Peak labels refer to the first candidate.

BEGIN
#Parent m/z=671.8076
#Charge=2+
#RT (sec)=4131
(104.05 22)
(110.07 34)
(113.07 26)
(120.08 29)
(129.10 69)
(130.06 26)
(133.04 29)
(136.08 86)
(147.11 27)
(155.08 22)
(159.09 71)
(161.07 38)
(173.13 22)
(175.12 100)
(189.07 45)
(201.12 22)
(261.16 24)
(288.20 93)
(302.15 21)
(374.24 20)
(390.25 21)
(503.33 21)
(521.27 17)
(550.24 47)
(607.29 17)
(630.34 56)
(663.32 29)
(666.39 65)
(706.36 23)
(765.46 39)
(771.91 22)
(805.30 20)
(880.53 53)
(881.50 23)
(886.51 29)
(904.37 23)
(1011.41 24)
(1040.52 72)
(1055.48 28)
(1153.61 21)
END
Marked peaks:
147.11	y1 +K
261.16	y2 +N
374.24	y3 +L
706.36	y6 +C(cam)TA
1055.48	y9 +GEY
129.10	y1-H2O
133.04	Imm-C(cam)
136.08	Imm-Y
159.09	Imm-W
Rank 1: WTGEYC(cam)TALNK
Est. probability: 0.99
PTMs: carbamidomethylation on C6
Elemental formula: C59H87N15O19S
Theoretical neutral mass: 1341.6023 Da
Precursor mass error: -1.3 ppm
Explained intensity: 25%
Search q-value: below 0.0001
Observed mass: 1341.601 Da
Residues the ladder does not order: W1-T2, G3-Y5, C6-A8

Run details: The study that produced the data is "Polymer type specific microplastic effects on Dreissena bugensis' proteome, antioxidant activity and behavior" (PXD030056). The sample comes from Dreissena rostriformis bugensis. The sample: material: digestive gland. Proteins were cut into peptides with trypsin. The instrument used was Q Exactive HF-X.